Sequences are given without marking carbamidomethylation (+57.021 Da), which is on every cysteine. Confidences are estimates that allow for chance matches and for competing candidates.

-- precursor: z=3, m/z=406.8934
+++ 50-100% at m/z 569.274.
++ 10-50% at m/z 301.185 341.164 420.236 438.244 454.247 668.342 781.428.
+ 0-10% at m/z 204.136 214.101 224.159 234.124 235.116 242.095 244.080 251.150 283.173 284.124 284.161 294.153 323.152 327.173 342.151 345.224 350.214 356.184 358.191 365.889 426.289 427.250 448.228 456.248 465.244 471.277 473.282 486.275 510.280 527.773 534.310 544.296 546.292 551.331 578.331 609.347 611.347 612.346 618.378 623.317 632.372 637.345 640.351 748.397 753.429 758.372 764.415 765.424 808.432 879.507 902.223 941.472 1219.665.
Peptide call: not identified
Measured neutral mass: 1217.658 Da

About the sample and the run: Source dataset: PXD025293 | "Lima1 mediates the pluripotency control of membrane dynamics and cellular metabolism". The sample is from Mus musculus. Proximity-biotinylated lysates (1 mg) digested with LysC/trypsin; biotinylated peptides enriched with anti-biotin antibody beads; C18 Stage tips; nanoElute C18 90 min gradient; timsTOF Pro positive mode PASEF. Sample conditions: treatment: proximity-dependent biotinylation of Lima1 interactors; extract: anti-biotin antibody enrichment of biotinylated peptides. The protease here was trypsin. These spectra were measured on timsTOF Pro. Multiply charged fragments may be listed at their singly charged m/z, since the data were charge-deconvoluted.